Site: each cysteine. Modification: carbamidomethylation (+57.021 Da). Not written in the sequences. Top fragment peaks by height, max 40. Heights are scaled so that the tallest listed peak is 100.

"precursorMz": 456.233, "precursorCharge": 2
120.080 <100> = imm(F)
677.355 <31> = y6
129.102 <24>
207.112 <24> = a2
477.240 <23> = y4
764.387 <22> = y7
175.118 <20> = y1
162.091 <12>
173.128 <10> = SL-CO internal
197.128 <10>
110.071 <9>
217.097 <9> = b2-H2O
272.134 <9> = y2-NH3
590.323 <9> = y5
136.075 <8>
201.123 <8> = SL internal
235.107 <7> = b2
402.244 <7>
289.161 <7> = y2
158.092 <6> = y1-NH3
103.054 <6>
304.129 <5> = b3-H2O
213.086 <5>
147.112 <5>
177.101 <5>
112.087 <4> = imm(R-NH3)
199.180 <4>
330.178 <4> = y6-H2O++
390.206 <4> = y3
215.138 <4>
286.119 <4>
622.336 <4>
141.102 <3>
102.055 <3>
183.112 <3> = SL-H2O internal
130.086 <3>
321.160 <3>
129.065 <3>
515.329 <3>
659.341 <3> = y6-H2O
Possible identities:
#1 FSSLSTNR, 99%
Mods: none; Molecular formula: C38H62N12O14; Monoisotopic mass: 910.4508 Da; Share of listed intensity explained: 71%; Organism: Mus musculus; Observed mass: 910.451 Da; Specificity: one end was not made by the enzyme

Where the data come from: The sample originates from Mus musculus. The sample was digested using trypsin. The measurements used Q Exactive HF as the mass spectrometer and HCD for fragmentation.